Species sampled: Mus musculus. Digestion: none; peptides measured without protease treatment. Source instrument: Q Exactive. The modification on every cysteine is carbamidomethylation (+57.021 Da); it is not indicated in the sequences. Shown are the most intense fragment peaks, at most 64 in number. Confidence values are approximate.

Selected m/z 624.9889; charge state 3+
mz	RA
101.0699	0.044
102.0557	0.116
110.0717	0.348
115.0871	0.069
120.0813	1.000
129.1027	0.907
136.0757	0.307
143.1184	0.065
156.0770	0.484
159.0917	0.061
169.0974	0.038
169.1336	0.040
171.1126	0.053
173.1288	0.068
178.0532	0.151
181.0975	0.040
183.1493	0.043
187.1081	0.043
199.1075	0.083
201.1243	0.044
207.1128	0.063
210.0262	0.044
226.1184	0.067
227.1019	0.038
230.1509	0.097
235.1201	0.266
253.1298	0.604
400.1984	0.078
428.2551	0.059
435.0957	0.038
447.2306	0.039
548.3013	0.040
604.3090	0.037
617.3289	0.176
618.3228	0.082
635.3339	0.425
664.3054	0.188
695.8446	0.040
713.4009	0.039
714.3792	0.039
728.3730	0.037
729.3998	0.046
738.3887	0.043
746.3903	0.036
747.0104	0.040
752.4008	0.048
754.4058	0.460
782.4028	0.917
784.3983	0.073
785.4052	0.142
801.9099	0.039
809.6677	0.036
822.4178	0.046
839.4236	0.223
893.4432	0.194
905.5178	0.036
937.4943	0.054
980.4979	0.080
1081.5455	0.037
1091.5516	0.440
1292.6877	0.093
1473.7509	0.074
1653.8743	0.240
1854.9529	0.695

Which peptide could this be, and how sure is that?
RMFLSFPTTKTYFPH [0.99]

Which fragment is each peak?
immonium F = 120.0813 | b6 = 782.4028 | y2 = 253.1298 | y1 = 156.0770 | a6 = 754.4058 | y9 = 1091.5516 | b5 = 635.3339 | immonium H = 110.0717 | immonium Y = 136.0757 | y2-H2O = 235.1201 | y7 = 893.4432 | y5 = 664.3054 | b5-H2O = 617.3289 | internal TK = 230.1509 | b11-H2O = 1292.6877 | internal PT = 199.1075 | b8 = 980.4979 | y3 = 400.1984 | b12 = 1473.7509 | y13-H2O++ = 784.3983 | internal LS-CO = 173.1288 | internal PT-CO = 171.1126 | internal LS = 201.1243 | internal PT-H2O = 181.0975 | b4 = 548.3013 | b13-H2O++ = 801.9099 | y7++ = 447.2306 | b12-H2O++ = 728.3730 | b9 = 1081.5455

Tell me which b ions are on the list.
b4, b5, b6, b8, b9 and b12.